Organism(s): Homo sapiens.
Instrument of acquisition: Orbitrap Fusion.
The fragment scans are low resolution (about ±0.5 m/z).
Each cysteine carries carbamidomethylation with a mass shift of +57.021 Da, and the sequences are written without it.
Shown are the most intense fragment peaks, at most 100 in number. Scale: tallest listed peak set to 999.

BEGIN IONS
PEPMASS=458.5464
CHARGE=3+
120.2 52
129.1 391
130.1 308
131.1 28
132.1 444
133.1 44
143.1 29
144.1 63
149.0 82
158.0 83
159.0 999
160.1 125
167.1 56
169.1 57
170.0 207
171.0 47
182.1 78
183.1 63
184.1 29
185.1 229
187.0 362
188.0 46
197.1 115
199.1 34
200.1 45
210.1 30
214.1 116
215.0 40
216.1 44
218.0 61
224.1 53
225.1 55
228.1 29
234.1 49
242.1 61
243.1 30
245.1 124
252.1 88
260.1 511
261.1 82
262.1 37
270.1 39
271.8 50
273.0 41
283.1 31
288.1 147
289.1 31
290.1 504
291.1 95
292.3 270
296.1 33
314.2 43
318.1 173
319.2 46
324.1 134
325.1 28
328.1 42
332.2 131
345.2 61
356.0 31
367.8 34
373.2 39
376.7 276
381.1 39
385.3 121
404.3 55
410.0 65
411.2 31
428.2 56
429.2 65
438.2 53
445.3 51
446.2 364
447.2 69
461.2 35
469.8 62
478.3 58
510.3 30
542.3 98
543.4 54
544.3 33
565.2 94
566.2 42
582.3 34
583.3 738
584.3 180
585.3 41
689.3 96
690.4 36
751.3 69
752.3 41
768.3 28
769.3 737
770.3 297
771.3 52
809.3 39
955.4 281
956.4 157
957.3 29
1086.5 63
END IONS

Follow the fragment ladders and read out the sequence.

The precursor is at m/z 458.5464, its charge is 3+, and its neutral mass is 1372.617 Da.

With water plus a proton (19.018) as the starting point, the y ladder from the C-terminus reads:
y ion 185.1: +166.1 = a stretch that the mass alone does not identify
y ion 332.2: +147.1 = F
y ion 446.2: +114.0 = N
y ion 583.3: +137.1 = H
y ion 769.3: +186.0 = W
y ion 955.4: +186.1 = W
y ion 1086.5: +131.1 = M
Between the last y ion and the whole peptide (MH+): 287.1 = a gap that could be M + R, or T + W

Partial sequence: [287.1 Da]MWWHNF[166.1 Da].

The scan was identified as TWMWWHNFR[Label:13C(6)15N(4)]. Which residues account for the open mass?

TW accounts for the 287.1 gap (calc. 287.127).
R[Label:13C(6)15N(4)] accounts for the 166.1 gap (calc. 166.109).
Calculated mass 1372.616 Da; observed 1372.617 Da.

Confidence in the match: 99%
Interpreted peaks: 185.1 -> y1+, 332.2 -> y2+, 446.2 -> y3+, 583.3 -> y4+, 292.3 -> y4++, 769.3 -> y5+, 385.3 -> y5++, 955.4 -> y6+, 478.3 -> y6++, 1086.5 -> y7+, 288.1 -> b2+, 314.2 -> y2-H2O+, 428.2 -> y3-H2O+, 429.2 -> y3-NH3+, 270.1 -> b2-H2O+, 260.1 -> a2+, 159.0 -> immonium W, 447.2 -> y3+ isotope, 584.3 -> y4+ isotope, 770.3 -> y5+ isotope, 956.4 -> y6+ isotope